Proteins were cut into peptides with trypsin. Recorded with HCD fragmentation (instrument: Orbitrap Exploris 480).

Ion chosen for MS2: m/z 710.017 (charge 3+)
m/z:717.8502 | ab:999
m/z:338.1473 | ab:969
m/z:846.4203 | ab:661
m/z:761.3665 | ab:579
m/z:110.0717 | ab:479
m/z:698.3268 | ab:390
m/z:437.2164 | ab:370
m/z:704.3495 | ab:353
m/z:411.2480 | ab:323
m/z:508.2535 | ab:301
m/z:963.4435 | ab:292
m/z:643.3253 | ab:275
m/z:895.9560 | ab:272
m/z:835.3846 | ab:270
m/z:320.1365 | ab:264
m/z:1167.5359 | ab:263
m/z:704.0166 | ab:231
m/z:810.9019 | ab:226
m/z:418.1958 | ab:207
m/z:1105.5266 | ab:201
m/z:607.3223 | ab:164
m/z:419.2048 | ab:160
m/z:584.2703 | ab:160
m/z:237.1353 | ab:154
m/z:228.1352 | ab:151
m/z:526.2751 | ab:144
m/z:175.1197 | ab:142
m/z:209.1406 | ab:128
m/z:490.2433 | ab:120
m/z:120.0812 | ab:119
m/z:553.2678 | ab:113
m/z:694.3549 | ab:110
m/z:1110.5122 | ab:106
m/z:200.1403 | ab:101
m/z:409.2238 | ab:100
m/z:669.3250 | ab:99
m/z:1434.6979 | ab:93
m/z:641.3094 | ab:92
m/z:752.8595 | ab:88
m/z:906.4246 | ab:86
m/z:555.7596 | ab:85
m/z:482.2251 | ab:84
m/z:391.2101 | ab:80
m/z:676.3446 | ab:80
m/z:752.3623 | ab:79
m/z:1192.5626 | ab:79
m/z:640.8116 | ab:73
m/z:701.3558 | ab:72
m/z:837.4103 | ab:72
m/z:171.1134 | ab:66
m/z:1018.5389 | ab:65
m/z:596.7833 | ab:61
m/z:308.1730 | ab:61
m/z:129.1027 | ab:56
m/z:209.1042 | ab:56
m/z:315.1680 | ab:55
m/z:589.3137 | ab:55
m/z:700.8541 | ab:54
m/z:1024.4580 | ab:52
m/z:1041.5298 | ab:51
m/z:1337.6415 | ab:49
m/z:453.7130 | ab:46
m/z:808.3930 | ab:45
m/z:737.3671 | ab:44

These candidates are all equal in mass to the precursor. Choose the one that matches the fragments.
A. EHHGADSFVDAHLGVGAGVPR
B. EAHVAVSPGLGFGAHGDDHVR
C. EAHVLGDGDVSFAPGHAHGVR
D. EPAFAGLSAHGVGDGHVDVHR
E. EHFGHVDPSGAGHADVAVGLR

B, peptide EAHVAVSPGLGFGAHGDDHVR. Matches (b and y ions) = 1 for A, 30 for B, 8 for C, 4 for D and 1 for E.

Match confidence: almost certain
Annotated peaks: y14^2+ (717.8502), b3 (338.1473), y17^2+ (846.4203), y15^2+ (761.3665), immonium H (110.0717), y6 (698.3268), b4 (437.2164), parent-17^3+ (704.3495), y3 (411.2480), b5 (508.2535), y9 (963.4435), y19^3+ (643.3253), y18^2+ (895.9560), y7 (835.3846), b3-18 (320.1365), y11 (1167.5359), parent-18^3+ (704.0166), y16^2+ (810.9019), y7^2+ (418.1958), b6 (607.3223), b4-18 (419.2048), y11^2+ (584.2703), internal-HV (237.1353), internal-GLG (228.1352), y4 (526.2751), y1 (175.1197), internal-HV-28 (209.1406), b5-18 (490.2433), immonium F (120.0812), b7 (694.3549), y10 (1110.5122), a4 (409.2238), y13^2+ (669.3250), y14 (1434.6979), y5 (641.3094), y15-17^2+ (752.8595), y8 (906.4246), y10^2+ (555.7596), y9^2+ (482.2251), b7-18 (676.3446), y15-18^2+ (752.3623), y12^2+ (640.8116), y17-18^2+ (837.4103), internal-VA (171.1134), b11 (1018.5389), internal-AHV (308.1730), internal-AH (209.1042), b6-18 (589.3137), y13 (1337.6415), y8^2+ (453.7130)